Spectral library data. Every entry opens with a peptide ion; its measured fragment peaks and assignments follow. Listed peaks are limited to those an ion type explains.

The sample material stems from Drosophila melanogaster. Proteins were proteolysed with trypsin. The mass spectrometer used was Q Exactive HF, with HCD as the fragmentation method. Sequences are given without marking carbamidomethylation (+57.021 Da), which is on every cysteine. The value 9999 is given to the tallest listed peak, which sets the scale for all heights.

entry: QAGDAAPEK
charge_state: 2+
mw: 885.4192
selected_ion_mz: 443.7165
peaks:
[373.208 9999] "y3" | [147.113 6166] "y1" | [434.712 4047] "parent-H2O^2+" | [129.103 3776] "y1-H2O" | [355.125 3691] "b4-NH3" | [496.216 3540] "b6-H2O" | [70.066 3444] "P immonium" | [130.087 2966] "y1-NH3" | [183.077 2707] "b2-NH3" | [84.082 2510] "K-NH3 immonium" |
[227.103 2279] "PE internal" | [515.284 2240] "y5" | [101.071 1964] "a1" | [84.045 1878] "E-H2O immonium" | [172.108 1737] "a2" | [425.178 1582] "b5-H2O" | [354.140 1532] "b4-H2O" | [687.329 1365] "y7" | [435.209 1180] "parent-NH3^2+" | [182.092 1157] "b2-H2O" |
[244.092 1072] "AGD internal" | [426.165 1034] "b5-NH3" | [258.146 918] "y5^2+" | [199.108 904] "PE-CO internal" | [276.157 758] "y2" | [129.066 647] "AG internal" | [173.056 630] "GD internal" | [355.199 606] "y3-H2O" | [200.105 377] "b2" | [169.097 356] "AP internal"
Chance of being right: 0.99

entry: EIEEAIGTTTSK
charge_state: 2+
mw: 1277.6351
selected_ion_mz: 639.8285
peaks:
[215.139 9999] "a2" | [594.310 9005] "y6" | [707.395 4206] "y7" | [778.432 3586] "y8" | [102.055 3297] "a1" | [225.123 3006] "b2-H2O" | [1036.520 2949] "y10" | [259.092 2941] "EE internal" | [147.113 2764] "y1" | [907.473 1629] "y9" |
[129.103 1593] "y1-H2O" | [483.210 1569] "b4-H2O" | [241.082 1528] "EE-H2O internal" | [436.239 1295] "y4" | [243.134 1210] "b2" | [330.131 1192] "EEA internal" | [130.086 1142] "y1-NH3" | [335.194 1065] "y3" | [537.283 864] "y5" | [554.245 822] "b5-H2O"
Chance of being right: 0.99

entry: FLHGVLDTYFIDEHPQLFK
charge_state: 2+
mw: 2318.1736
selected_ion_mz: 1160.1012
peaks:
[632.377 9999] "y5" | [398.219 6425] "b3" | [554.309 5668] "b5" | [455.242 4226] "b4" | [1030.524 4040] "y17^2+ 13C" | [1765.897 3779] "y14" | [1652.798 3408] "y13" | [1921.978 3149] "y16" | [1537.767 2988] "y12" | [1030.021 2824] "y17^2+" |
[195.088 2756] "HG internal" | [1013.505 2529] "y8" | [667.396 2517] "b6" | [898.477 2485] "y7" | [380.205 2369] "b3-H2O" | [226.118 2245] "PQ internal" | [526.314 2239] "a5" | [782.420 1957] "b7" | [1273.655 1866] "y10" | [339.202 1822] "PQL internal" |
[769.435 1741] "y6" | [1046.524 1599] "b9" | [883.459 1498] "b8" | [1126.583 1412] "y9" | [407.243 1371] "LHGV internal" | [1436.705 1343] "y11" | [1687.789 1302] "b14" | [1550.749 679] "b13" | [1021.011 617] "y17-H2O^2+" | [1028.510 610] "b9-H2O" |
[956.968 542] "b16^2+" | [1421.721 519] "b12" | [1864.927 497] "y15" | [880.455 496] "y7-H2O" | [1193.599 485] "b10" | [865.458 478] "b8-H2O" | [1151.576 472] "parent-NH3^2+" | [486.273 465] "PQLF internal" | [233.165 442] "a2"
Chance of being right: 0.90

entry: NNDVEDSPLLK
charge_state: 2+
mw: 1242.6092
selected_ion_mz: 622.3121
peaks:
[86.097 9999] "L/I immonium" | [129.103 5141] "y1-H2O" | [801.441 4693] "y7" | [147.113 3712] "y1" | [672.395 2391] "y6" | [470.331 2262] "y4" | [212.066 2209] "b2-NH3" | [344.119 2190] "b3" | [229.093 2158] "b2" | [130.086 2076] "y1-NH3" |
[557.365 1838] "y5" | [327.093 1035] "b3-NH3" | [783.421 928] "y7-H2O" | [88.040 851] "D immonium" | [87.056 805] "a1"
Chance of being right: 0.99